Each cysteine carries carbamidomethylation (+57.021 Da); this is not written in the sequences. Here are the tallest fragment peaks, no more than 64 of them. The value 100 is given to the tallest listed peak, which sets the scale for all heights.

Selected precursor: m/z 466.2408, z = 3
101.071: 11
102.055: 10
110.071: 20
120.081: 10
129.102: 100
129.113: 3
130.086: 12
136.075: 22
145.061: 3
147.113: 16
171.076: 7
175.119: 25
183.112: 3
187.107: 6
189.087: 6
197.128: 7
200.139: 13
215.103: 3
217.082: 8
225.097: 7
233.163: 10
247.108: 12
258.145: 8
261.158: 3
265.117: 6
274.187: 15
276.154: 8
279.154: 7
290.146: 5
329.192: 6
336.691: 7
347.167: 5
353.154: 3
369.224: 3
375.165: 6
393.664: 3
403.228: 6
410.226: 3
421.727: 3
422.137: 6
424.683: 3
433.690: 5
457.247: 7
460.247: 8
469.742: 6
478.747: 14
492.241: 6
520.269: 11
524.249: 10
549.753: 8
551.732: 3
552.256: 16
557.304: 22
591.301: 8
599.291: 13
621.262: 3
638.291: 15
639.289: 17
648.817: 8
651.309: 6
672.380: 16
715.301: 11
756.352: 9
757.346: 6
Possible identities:
* AKVDNIDHVEEK (99%)
PTMs: none; Chemical formula: C59H97N17O22; Calculated monoisotopic mass: 1395.6994 Da; Precursor error: +0.8 ppm; Bond coverage: 6 of 11; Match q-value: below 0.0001; Protein match: CYTH domain-containing protein (100113687, A0A7M7G1D1); Residues: 8-19; Organism: Nasonia vitripennis; Stretches of unproven order: A1-K2, N5-I6, D7-E10
Peak labels:
E immonium	102.06
H immonium	110.07
y1-18	129.10
y1-17	130.09
y1	147.11
b2-17	183.11
b2	200.14
y2-18	258.15
y2	276.15
y8(2+)	492.24
y9(2+)	549.75
y10(2+)	599.29
y6	756.35

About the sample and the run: Species: Nasonia vitripennis. enzyme=trypsin. The data come from Q Exactive HF.